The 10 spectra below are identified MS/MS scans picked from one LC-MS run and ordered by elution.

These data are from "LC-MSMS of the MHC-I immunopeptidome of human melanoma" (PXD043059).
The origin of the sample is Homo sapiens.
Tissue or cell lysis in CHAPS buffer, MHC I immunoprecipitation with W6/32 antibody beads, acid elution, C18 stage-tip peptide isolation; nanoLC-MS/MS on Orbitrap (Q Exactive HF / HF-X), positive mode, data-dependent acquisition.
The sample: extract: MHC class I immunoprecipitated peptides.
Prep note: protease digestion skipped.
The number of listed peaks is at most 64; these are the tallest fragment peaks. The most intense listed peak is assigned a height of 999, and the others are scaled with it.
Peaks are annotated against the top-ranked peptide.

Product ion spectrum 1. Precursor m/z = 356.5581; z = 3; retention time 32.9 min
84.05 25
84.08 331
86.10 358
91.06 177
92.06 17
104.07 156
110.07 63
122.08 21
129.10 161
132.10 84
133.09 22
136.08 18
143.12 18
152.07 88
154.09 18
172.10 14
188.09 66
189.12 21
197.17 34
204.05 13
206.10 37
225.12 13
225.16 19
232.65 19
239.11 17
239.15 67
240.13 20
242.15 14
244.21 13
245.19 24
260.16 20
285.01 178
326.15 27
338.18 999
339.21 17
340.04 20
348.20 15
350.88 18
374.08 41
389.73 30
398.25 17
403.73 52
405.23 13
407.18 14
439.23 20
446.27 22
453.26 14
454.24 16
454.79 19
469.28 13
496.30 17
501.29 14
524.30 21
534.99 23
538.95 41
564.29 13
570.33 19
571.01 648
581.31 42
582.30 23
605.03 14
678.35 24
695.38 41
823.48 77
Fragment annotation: 132.10 = y1 +L, 245.19 = y2 +L, 242.15 = y4++ +TH, 823.48 = b7, 405.23 = y7-NH3++, 225.16 = b2-NH3, 403.73 = b7-NH3++, 350.88 = p-NH3+++, 84.05 = imm. Q-NH3, 84.08 = imm. K-NH3, 86.10 = imm. L/I, 110.07 = imm. H
First choice: KLQKSTHLL
Reliability: 98%
Also possible: none
Share of listed intensity explained: 24%
Backbone bonds with an ion: 3 of 8

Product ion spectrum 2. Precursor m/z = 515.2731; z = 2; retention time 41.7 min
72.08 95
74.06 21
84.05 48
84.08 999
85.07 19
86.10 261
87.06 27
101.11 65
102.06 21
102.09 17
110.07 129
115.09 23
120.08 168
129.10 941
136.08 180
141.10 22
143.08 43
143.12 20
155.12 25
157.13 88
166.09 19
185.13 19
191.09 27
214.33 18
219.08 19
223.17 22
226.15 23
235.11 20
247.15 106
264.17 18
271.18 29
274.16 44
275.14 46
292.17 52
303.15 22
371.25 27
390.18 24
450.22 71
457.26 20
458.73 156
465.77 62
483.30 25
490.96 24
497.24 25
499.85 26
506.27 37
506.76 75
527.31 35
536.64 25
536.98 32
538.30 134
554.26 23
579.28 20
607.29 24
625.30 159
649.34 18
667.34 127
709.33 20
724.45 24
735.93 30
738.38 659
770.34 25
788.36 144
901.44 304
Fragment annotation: 538.30 = y4, 667.34 = y5 +E, 738.38 = y6 +A, 901.44 = y7 +Y, 292.17 = b2 +KY, 579.28 = b5 +AES, 271.18 = y2-NH3, 649.34 = y5-H2O, 274.16 = b2-H2O, 275.14 = b2-NH3, 101.11 = a1, 264.17 = a2, 506.27 = p-H2O++, 506.76 = p-NH3++, 84.05 = imm. E-H2O, 84.08 = imm. K-NH3, 86.10 = imm. L/I, 102.06 = imm. E, 136.08 = imm. Y
First choice: KYAESYRI
Reliability: 99%
Also possible: none
Share of listed intensity explained: 52%
Backbone bonds with an ion: 5 of 7

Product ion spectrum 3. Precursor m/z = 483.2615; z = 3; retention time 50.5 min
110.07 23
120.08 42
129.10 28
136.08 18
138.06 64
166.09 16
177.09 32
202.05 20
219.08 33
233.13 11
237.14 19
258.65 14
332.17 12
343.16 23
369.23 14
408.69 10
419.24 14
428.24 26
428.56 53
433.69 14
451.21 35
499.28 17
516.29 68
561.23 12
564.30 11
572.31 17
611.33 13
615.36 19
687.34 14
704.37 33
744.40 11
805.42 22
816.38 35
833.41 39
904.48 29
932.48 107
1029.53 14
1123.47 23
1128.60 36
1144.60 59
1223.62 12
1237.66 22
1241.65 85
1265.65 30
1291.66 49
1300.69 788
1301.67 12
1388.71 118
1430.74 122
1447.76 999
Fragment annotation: 166.09 = y1 +F, 419.24 = y3 +PR, 516.29 = y4 +P, 258.65 = y4++, 615.36 = y5 +V, 744.40 = y6 +E, 499.28 = y8++ +PR, 1128.60 = y9 +M, 1291.66 = y10 +Y, 451.21 = b3 +RYM, 704.37 = b5 +PR, 833.41 = b6 +E, 932.48 = b7 +V, 1029.53 = b8 +P, 687.34 = b5-NH3, 816.38 = b6-NH3, 408.69 = b6-NH3++, 1265.65 = b10-NH3, 904.48 = a7, 1447.76 = p, 120.08 = imm. F, 136.08 = imm. Y
First choice: RYMPREVPPRF
Reliability: 99%
Also possible: none
Share of listed intensity explained: 49%
Backbone bonds with an ion: 8 of 10

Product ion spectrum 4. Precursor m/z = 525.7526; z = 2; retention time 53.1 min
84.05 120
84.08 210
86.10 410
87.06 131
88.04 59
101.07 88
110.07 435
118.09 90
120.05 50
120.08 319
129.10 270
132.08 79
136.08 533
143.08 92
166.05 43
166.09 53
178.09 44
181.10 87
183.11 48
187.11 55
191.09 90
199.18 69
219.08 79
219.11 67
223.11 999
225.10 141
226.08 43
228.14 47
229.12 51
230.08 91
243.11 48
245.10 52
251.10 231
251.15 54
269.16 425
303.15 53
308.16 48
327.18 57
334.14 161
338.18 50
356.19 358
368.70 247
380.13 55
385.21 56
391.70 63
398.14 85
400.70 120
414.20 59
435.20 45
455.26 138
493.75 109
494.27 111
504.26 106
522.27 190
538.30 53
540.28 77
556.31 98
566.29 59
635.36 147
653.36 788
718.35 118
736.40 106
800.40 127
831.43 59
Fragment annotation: 269.16 = y2 +HL, 356.19 = y3 +S, 455.26 = y4 +V, 228.14 = y4++, 556.31 = y5 +T, 653.36 = y6 +P, 327.18 = y6++, 800.40 = y7 +M(ox), 400.70 = y7++, 251.10 = b2 +SY, 398.14 = b3 +M(ox), 251.15 = y2-H2O, 338.18 = y3-H2O, 538.30 = y5-H2O, 635.36 = y6-H2O, 736.40 = y7-CH4SO, 368.70 = y7-CH4SO++, 391.70 = y7-H2O++, 334.14 = b3-CH4SO, 380.13 = b3-H2O, 223.11 = a2, 493.75 = p-CH4SO++, 187.11 = internal VS, 225.10 = internal SH, 245.10 = internal M(ox)P, 385.21 = internal PTVS, 522.27 = internal PTVSH, 86.10 = imm. L/I, 110.07 = imm. H, 136.08 = imm. Y
First choice: SYM(ox)PTVSHL
Reliability: 99%
Also possible: none
Share of listed intensity explained: 68%
Backbone bonds with an ion: 6 of 8

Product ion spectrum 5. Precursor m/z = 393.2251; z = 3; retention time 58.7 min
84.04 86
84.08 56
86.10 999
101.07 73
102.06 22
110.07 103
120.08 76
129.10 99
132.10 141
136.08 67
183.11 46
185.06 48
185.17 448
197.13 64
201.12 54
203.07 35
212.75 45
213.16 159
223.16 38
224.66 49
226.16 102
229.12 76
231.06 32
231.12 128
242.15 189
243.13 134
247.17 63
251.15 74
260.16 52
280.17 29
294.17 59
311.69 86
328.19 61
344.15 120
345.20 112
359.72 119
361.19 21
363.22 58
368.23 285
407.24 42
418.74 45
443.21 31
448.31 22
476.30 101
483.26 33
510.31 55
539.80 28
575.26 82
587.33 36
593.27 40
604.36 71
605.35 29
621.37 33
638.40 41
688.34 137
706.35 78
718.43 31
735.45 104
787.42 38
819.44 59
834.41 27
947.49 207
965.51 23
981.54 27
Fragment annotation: 132.10 = y1 +L, 260.16 = y2 +Q, 510.31 = y4 +HI, 638.40 = y5 +K, 735.45 = y6 +P, 368.23 = y6++, 965.51 = y8 +DD, 483.26 = y8++, 539.80 = y9++ +L, 213.16 = b2 +VL, 328.19 = b3 +D, 443.21 = b4 +D, 242.15 = y2-H2O, 243.13 = y2-NH3, 621.37 = y5-NH3, 718.43 = y6-NH3, 359.72 = y6-NH3++, 947.49 = y8-H2O, 787.42 = b7-H2O, 185.17 = a2, 201.12 = internal LD-CO, 203.07 = internal DD-CO, 223.16 = internal HI-CO, 226.16 = internal PK, 229.12 = internal LD, 231.06 = internal DD, 251.15 = internal HI, 344.15 = internal LDD, 363.22 = internal PKH, 476.30 = internal PKHI, 604.36 = internal PKHIQ, 84.04 = imm. Q-NH3, 84.08 = imm. K-NH3, 86.10 = imm. L/I, 101.07 = imm. Q, 110.07 = imm. H
First choice: VLDDPKHIQL
Reliability: 99%
Also possible: none
Share of listed intensity explained: 72%
Backbone bonds with an ion: 8 of 9

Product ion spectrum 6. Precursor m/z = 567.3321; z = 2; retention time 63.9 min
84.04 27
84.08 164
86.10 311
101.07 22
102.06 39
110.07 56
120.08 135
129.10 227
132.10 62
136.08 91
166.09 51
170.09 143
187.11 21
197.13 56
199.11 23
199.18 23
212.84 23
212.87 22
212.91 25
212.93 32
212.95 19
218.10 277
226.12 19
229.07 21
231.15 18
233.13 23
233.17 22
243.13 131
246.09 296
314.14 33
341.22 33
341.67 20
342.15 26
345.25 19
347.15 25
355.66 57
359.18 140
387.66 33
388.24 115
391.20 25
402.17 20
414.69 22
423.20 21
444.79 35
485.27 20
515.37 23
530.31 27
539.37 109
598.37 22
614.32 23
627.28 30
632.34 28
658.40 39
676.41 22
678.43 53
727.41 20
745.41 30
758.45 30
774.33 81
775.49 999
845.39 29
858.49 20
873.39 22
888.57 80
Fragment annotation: 515.37 = y4, 678.43 = y5 +Y, 775.49 = y6 +P, 388.24 = y6++, 888.57 = y7 +I, 444.79 = y7++, 246.09 = b2 +NM, 359.18 = b3 +I, 758.45 = y6-NH3, 229.07 = b2-NH3, 342.15 = b3-NH3, 218.10 = a2, 530.31 = internal PYLR, 658.40 = internal PYLRK, 84.08 = imm. K-NH3, 86.10 = imm. L/I, 136.08 = imm. Y
First choice: NMIPYLRKV
Reliability: 98%
Also possible: none
Share of listed intensity explained: 58%
Backbone bonds with an ion: 4 of 8

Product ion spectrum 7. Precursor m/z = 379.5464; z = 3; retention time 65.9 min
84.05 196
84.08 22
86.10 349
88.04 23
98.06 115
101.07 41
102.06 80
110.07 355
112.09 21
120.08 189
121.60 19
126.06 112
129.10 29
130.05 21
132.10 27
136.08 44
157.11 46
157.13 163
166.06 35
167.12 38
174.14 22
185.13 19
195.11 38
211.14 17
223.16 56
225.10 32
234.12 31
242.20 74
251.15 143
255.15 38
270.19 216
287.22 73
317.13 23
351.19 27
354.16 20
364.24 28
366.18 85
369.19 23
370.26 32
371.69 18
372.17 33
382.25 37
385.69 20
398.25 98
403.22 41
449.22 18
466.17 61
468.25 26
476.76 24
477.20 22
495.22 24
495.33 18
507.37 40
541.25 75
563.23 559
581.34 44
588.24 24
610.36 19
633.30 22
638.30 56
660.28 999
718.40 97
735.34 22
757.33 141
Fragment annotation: 255.15 = y2 +HV, 369.19 = y3 +N, 468.25 = y4 +V, 581.34 = y5 +L, 718.40 = y6 +H, 403.22 = y7++ +S, 476.76 = y8++ +F, 185.13 = b2 +AL, 351.19 = y6-NH3++, 167.12 = b2-H2O, 157.13 = a2, 354.16 = internal FSH-H2O, 372.17 = internal FSH, 86.10 = imm. L/I, 110.07 = imm. H, 120.08 = imm. F
First choice: ALFSHLVNHV
Reliability: 99%
Also possible: none
Share of listed intensity explained: 27%
Backbone bonds with an ion: 7 of 9

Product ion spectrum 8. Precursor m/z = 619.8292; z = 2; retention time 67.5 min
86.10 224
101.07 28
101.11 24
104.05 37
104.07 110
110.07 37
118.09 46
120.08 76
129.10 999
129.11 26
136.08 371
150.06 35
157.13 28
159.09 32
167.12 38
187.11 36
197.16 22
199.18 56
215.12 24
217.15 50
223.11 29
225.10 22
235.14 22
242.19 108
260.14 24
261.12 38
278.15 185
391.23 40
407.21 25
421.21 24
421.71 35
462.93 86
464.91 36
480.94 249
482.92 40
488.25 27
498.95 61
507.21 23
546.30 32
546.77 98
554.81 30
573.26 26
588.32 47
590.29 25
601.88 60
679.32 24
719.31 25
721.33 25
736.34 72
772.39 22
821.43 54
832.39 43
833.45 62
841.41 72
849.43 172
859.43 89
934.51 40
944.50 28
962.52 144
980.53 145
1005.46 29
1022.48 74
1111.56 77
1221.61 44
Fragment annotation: 118.09 = y1 +V, 217.15 = y2 +V, 242.19 = b2 +KI, 488.25 = b4 +MD, 772.39 = b7 +VGQ, 859.43 = b8 +S, 841.41 = b8-H2O, 421.21 = b8-H2O++, 421.71 = b8-NH3++, 1005.46 = b9-NH3, 101.11 = a1, 86.10 = imm. L/I, 101.07 = imm. Q, 104.05 = imm. M, 136.08 = imm. Y
First choice: KIMDVGQSYVV
Reliability: 99%
Also possible: none
Share of listed intensity explained: 24%
Backbone bonds with an ion: 6 of 10
Likely co-fragmented peptide: KMFSNAGILKM (2+, m/z 620.33): 150.06 = y1, 260.14 = b2, 278.15 = y2, 407.21 = b3, 679.32 = b6, 736.34 = b7, 833.45 = y8, 849.43 = b8, 962.52 = b9, 980.53 = y9, 1111.56 = y10

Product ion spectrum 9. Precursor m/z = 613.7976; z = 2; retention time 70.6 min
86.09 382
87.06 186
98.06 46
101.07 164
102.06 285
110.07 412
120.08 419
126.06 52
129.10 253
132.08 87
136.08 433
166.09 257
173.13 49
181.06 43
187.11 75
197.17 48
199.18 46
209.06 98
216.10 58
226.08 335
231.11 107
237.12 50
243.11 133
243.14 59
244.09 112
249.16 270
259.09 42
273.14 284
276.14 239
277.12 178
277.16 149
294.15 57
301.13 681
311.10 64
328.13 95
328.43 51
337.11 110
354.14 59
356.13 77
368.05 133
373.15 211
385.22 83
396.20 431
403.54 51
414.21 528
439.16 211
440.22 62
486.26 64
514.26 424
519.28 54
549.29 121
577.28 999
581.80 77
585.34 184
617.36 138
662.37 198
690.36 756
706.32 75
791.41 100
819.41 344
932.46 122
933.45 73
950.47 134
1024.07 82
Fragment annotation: 166.09 = y1 +F, 294.15 = y2 +Q, 301.13 = b2 +HY, 414.21 = b3 +I, 577.28 = b4 +Y, 690.36 = b5 +I, 819.41 = b6 +E, 933.45 = b7 +N, 276.14 = y2-H2O, 277.12 = y2-NH3, 396.20 = b3-H2O, 273.14 = a2, 549.29 = a4, 662.37 = a5, 791.41 = a6, 216.10 = internal EN-CO, 226.08 = internal EN-H2O, 243.11 = internal NQ, 243.14 = internal IE, 244.09 = internal EN, 249.16 = internal YI-CO, 277.16 = internal YI, 440.22 = internal YIY, 86.09 = imm. L/I, 87.06 = imm. N, 101.07 = imm. Q, 102.06 = imm. E, 110.07 = imm. H, 120.08 = imm. F, 136.08 = imm. Y
First choice: HYIYIENQF
Reliability: 99%
Also possible: none
Share of listed intensity explained: 71%
Backbone bonds with an ion: 7 of 8

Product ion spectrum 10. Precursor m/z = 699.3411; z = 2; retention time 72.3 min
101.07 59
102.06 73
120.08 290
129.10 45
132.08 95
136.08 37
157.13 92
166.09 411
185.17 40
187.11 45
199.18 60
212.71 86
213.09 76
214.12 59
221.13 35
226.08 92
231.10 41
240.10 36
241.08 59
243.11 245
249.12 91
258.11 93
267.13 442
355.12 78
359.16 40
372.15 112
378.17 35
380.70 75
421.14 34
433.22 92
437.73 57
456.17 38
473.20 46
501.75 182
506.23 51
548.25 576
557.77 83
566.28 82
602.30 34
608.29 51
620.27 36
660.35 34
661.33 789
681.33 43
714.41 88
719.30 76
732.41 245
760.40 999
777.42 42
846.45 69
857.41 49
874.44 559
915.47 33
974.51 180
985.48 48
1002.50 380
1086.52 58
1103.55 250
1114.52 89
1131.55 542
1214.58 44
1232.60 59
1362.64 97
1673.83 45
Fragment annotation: 166.09 = y1 +F, 267.13 = y2 +T, 433.22 = b3 +RFE, 548.25 = b4 +D, 661.33 = b5 +I, 760.40 = b6 +V, 380.70 = b6++, 874.44 = b7 +N, 437.73 = b7++, 1002.50 = b8 +Q, 501.75 = b8++, 1131.55 = b9 +E, 566.28 = b9++, 1232.60 = b10 +T, 249.12 = y2-H2O, 378.17 = y3-H2O, 506.23 = y4-H2O, 620.27 = y5-H2O, 985.48 = b8-NH3, 1114.52 = b9-NH3, 557.77 = b9-NH3++, 1214.58 = b10-H2O, 608.29 = b10-NH3++, 732.41 = a6, 846.45 = a7, 974.51 = a8, 1103.55 = a9, 213.09 = internal ET-H2O, 214.12 = internal VN, 231.10 = internal ET, 240.10 = internal QE-H2O, 243.11 = internal NQ, 258.11 = internal QE, 359.16 = internal QET, 372.15 = internal NQE, 473.20 = internal NQET, 101.07 = imm. Q, 102.06 = imm. E, 120.08 = imm. F
First choice: RFEDIVNQETF
Reliability: 99%
Also possible: none
Share of listed intensity explained: 84%
Backbone bonds with an ion: 8 of 10